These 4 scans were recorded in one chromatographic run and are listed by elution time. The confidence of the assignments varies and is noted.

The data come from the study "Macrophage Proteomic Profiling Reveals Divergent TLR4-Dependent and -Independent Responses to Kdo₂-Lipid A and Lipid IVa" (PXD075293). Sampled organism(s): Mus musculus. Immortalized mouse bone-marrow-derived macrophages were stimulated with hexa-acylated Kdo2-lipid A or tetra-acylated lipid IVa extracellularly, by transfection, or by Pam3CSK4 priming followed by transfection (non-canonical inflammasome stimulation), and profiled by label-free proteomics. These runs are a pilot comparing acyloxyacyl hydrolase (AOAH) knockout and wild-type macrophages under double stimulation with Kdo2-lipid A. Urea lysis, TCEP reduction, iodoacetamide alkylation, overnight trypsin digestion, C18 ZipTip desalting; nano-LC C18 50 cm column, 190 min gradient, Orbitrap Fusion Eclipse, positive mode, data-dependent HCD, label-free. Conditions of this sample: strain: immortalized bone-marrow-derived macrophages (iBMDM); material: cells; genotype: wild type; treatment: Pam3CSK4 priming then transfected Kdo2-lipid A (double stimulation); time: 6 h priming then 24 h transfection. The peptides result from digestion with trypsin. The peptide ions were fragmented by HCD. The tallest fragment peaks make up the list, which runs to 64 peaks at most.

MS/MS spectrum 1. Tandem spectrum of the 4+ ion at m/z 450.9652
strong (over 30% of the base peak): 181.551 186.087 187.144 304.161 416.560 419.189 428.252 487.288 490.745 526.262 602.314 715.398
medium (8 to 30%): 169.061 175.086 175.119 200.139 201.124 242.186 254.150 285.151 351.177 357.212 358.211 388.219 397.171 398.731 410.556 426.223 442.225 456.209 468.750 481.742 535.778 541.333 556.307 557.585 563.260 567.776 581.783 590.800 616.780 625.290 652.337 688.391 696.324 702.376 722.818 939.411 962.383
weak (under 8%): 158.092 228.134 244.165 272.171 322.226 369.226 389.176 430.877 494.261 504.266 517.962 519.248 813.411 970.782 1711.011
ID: IKDPDAAKPEDW[Oxidation]DER
ID confidence: more likely than not, 70%
Could also be: IKDPDAAKP[Oxidation]EDWDER [less likely, 5%]
Same sequence; the site is what is uncertain.
Ion assignments for the leading candidate: y1-NH3 (158.092) | y1 (175.119) | b2 (242.186) | b5²⁺ (285.151) | y2 (304.161) | b3 (357.212) | y3 (419.189) | y14³⁺ (563.260) | b11-H2O²⁺ (581.783) | b11²⁺ (590.800) | y10²⁺ (616.780) | y12²⁺ (722.818) | y7 (962.383)

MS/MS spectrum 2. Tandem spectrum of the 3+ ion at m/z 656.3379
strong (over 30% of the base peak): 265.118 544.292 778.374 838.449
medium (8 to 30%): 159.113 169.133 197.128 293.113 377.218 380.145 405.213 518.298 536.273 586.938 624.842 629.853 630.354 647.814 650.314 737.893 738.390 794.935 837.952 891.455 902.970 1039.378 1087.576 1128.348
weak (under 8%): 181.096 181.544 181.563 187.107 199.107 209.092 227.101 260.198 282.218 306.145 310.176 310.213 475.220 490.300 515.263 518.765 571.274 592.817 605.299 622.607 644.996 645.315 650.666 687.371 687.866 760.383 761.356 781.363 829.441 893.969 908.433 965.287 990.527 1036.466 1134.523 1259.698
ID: YESLTDPSKLDSGK[Carbamidomethyl]ELK
ID confidence: less likely, 15%
Could also be: YESLTDPSK[Carbamidomethyl]LDSGKELK [less likely, 10%]; YESLTDPSKLDSGKE[Carbamidomethyl]LK [less likely, 5%]; YESLTDPSKLD[Carbamidomethyl]SGKELK [less likely, 5%]
Same sequence; the site is what is uncertain.
Ion assignments for the leading candidate: y2 (260.198) | a2 (265.118) | b2 (293.113) | b3 (380.145) | b4-H2O (475.220) | y11²⁺ (629.853) | p-NH3³⁺ (650.666) | y12²⁺ (687.371) | y13²⁺ (737.893) | b14-NH3²⁺ (781.363) | y15-NH3²⁺ (829.441) | y15²⁺ (837.952) | y16-NH3²⁺ (893.969)

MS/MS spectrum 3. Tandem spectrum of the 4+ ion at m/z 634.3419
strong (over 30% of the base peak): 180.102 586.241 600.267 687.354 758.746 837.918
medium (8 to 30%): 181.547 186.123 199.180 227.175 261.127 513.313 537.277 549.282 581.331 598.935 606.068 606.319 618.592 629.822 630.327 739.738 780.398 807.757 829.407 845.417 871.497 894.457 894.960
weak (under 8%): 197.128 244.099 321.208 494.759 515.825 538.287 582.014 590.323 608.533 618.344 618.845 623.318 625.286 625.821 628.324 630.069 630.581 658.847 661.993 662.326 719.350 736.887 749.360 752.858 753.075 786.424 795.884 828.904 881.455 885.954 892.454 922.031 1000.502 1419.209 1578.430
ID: IM[Oxidation]GPNYTPGK[Carbamidomethyl]KEDLYLKPIQR
ID confidence: less likely, 15%
Could also be: IM[Oxidation]GPNYTPGKK[Carbamidomethyl]EDLYLKPIQR [less likely, 15%]; IM[Oxidation]GPNYTPGKKE[Carbamidomethyl]DLYLKPIQR [less likely, 5%]; IM[Oxidation]GPNYTPGKKED[Carbamidomethyl]LYLKPIQR [less likely, 5%]
Same sequence; the site is what is uncertain.
Ion assignments for the leading candidate: b2-CH4SO (197.128) | b2 (261.127) | y5²⁺ (321.208) | y4 (513.313) | y8²⁺ (515.825) | y14³⁺ (581.331) | y20⁴⁺ (606.068) | y20⁴⁺ M+1 (606.319) | p-CH4SO⁴⁺ (618.344) | p-CH4SO⁴⁺ M+1 (618.592) | p-CH4SO⁴⁺ M+2 (618.845) | y18³⁺ (739.738) | b13²⁺ (752.858) | y19³⁺ (758.746) | y20³⁺ (807.757) | y14²⁺ (871.497) | y15²⁺ (922.031)

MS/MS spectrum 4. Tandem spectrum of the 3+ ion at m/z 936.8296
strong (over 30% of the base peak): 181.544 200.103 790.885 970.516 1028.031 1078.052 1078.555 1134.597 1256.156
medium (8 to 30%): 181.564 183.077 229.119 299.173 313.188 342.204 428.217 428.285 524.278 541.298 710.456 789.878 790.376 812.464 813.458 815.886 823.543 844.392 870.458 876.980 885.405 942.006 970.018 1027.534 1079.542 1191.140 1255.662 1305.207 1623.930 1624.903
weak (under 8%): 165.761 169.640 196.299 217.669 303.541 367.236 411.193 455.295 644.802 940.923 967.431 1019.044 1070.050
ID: AQVEIITDGEEP[Oxidation]AEM[Oxidation]IQVLGPKPALK
ID confidence: less likely, 35%
Could also be: none in contention
Ion assignments: b2-NH3 (183.077) | b2 (200.103) | int VE (229.119) | b3 (299.173) | int VEI (342.204) | int VLGP (367.236) | b4-NH3 (411.193) | b4 (428.217) | y4 (428.285) | b5-NH3 (524.278) | b5 (541.298) | y7 (710.456) | y15²⁺ (812.464) | y8 (823.543) | b8 (870.458) | y16²⁺ (876.980) | y18²⁺ (970.018) | y18²⁺ M+1 (970.516) | y19²⁺ (1027.534) | y19²⁺ M+1 (1028.031) | y20²⁺ (1078.052) | y20²⁺ M+1 (1078.555) | y21²⁺ (1134.597) | y22²⁺ (1191.140) | y23²⁺ (1255.662) | y23²⁺ M+1 (1256.156) | y24²⁺ (1305.207) | y15 (1623.930)